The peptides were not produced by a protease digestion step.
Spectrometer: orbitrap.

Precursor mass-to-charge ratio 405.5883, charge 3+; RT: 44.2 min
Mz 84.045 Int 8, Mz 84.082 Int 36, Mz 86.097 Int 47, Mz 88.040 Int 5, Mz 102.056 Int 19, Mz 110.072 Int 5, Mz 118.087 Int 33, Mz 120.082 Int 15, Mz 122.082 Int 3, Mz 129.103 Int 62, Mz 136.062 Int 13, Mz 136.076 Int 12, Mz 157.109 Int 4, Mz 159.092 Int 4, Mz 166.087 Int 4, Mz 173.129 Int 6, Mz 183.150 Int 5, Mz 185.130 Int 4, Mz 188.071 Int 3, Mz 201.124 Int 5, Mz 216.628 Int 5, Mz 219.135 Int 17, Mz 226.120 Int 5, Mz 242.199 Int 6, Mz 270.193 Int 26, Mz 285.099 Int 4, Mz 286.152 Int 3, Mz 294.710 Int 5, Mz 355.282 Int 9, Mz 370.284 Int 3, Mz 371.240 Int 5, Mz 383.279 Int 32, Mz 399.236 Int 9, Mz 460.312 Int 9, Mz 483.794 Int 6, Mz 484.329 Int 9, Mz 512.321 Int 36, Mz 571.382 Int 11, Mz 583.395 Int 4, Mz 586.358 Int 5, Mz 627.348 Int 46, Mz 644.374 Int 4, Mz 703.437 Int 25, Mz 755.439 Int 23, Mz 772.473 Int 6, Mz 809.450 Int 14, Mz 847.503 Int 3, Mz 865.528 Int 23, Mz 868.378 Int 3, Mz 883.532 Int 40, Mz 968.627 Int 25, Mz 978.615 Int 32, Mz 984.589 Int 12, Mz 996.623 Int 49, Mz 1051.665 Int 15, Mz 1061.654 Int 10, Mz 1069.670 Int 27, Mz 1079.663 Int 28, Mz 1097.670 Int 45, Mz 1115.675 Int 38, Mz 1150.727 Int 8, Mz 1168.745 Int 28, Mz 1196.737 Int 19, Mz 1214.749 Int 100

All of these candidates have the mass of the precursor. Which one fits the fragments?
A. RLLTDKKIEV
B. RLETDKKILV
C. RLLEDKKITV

It is C, RLLEDKKITV.

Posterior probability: 99%
Assigned peaks: [(118.087, "y1"), (219.135, "y2"), (460.312, "y4"), (294.710, "y5^2+"), (703.437, "y6"), (270.193, "b2"), (383.279, "b3"), (512.321, "b4"), (627.348, "b5"), (755.439, "b6"), (883.532, "b7"), (996.623, "b8"), (1097.670, "b9"), (201.124, "y2-18"), (571.382, "y5-17"), (865.528, "b7-18"), (978.615, "b8-18"), (1079.663, "b9-18"), (242.199, "a2"), (355.282, "a3"), (484.329, "a4"), (968.627, "a8"), (1069.670, "a9"), (1214.749, "parent"), (370.284, "KKI internal"), (84.045, "E-18 immonium"), (84.082, "K-17 immonium"), (86.097, "L/I immonium"), (88.040, "D immonium"), (102.056, "E immonium")]